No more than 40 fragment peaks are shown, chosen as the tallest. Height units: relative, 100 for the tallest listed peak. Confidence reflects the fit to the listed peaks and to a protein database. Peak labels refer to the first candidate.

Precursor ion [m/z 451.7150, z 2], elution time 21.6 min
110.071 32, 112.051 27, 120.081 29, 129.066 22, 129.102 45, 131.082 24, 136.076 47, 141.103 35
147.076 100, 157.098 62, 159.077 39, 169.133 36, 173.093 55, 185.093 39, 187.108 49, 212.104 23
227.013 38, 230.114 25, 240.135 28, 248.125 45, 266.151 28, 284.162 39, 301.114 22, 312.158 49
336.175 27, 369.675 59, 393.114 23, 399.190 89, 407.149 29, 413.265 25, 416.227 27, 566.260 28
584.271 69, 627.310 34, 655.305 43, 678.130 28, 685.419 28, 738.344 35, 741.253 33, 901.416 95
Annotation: 147.076: y(2) +GA; 248.125: y(3) +T; 185.093: b(2) +SP; 284.162: b(3) +V; 399.190: b(4) +D; 584.271: b(6) +QG; 655.305: b(7) +A; 129.066: y(2)-H2O; 230.114: y(3)-H2O; 266.151: b(3)-H2O; 566.260: b(6)-H2O; 738.344: b(8)-H2O; 157.098: a(2); 627.310: a(7); 301.114: int. DQG; 312.158: int. PVD
Sequences that fit:
* SPVDQGATGA	99%
Modified residues: none
Molecular formula: C36H59N11O16
Monoisotopic mass: 901.4141 Da
Explained intensity: 45%
Cleavages seen: 6 of 9
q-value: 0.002
From protein: Syndecan-1 (SDC1, P18827)
Stretches of unproven order: S1-P2, Q5-G6, G9-A10

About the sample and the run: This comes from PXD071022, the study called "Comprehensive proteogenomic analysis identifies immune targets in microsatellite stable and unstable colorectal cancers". The sample comes from Homo sapiens. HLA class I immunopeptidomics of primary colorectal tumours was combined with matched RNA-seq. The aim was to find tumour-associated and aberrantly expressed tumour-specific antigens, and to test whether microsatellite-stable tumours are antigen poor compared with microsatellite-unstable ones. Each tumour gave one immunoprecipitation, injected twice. The sample: material: primary tumor tissue (large intestine); clinical group: mucinous adenocarcinoma; extract: HLA class I peptides (W6/32 immunoprecipitation). These are peptides measured without any protease digest. Measured on Orbitrap Ascend.